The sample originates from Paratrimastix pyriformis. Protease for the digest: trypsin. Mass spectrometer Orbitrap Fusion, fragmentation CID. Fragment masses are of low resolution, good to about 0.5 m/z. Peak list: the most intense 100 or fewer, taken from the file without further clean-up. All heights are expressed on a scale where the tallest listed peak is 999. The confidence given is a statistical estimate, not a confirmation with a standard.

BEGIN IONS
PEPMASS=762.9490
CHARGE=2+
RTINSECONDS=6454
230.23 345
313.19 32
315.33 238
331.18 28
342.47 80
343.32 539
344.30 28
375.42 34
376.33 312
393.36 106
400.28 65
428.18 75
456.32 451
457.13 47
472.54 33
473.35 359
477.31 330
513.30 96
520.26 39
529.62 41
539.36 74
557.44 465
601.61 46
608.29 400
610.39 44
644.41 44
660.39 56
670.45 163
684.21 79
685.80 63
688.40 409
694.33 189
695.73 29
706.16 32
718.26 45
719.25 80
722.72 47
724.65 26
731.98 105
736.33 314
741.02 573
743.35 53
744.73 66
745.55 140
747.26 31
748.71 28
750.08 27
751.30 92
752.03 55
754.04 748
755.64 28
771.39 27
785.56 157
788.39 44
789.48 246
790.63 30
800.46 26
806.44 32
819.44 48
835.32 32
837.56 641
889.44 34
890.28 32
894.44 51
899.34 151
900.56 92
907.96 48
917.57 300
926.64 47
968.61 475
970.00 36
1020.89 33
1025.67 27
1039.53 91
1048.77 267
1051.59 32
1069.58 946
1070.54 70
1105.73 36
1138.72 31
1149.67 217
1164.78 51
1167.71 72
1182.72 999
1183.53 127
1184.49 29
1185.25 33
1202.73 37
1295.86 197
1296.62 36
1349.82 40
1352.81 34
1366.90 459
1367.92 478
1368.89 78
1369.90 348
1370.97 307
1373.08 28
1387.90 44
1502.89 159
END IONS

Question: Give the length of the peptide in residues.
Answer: 9 residues in total.

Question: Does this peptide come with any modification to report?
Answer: Yes, a TMT 6/10/11-plex tag on the N-terminus and a TMT 6/10/11-plex tag on K9.

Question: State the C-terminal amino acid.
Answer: Lysine, i.e. K.

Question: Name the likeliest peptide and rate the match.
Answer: [TMT6plex]-ILTMTQMTK[TMT6plex] [almost certain, 99%]

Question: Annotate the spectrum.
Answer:
| m/z | ion |
|---|---|
| 1182.72 | y8 |
| 1069.58 | y7 |
| 754.04 | p-H2O^2 |
| 837.56 | y5 |
| 343.32 | b1 |
| 968.61 | y6 |
| 557.44 | b3 |
| 456.32 | b2 |
| 688.40 | b4 |
| 608.29 | y3 |
| 477.31 | y2 |
| 736.33 | y4 |
| 376.33 | y1 |
| 917.57 | b6 |
| 1048.77 | b7 |
| 789.48 | b5 |
| 315.33 | a1 |
| 1149.67 | b8 |
| 670.45 | b4-H2O |
| 1183.53 | y8 M+1 |
| 539.36 | b3-H2O |
| 1070.54 | y7 M+1 |
| 819.44 | y5-H2O |
| 457.13 | b2 M+1 |
| 1051.59 | y7-H2O |
| 790.63 | b5 M+1 |

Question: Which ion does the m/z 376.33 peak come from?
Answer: Assignment for m/z 376.33: y1, i.e. the last residue (K), charge 1+.

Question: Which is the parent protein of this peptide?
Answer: T-complex protein 1 subunit alpha (PAPYR_5916, A0ABQ8UGI0), residues 170 to 178.

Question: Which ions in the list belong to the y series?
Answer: y1, y2, y3, y4, y5, y6, y7 and y8.

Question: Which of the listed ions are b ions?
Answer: b1, b2, b3, b4, b5, b6, b7 and b8.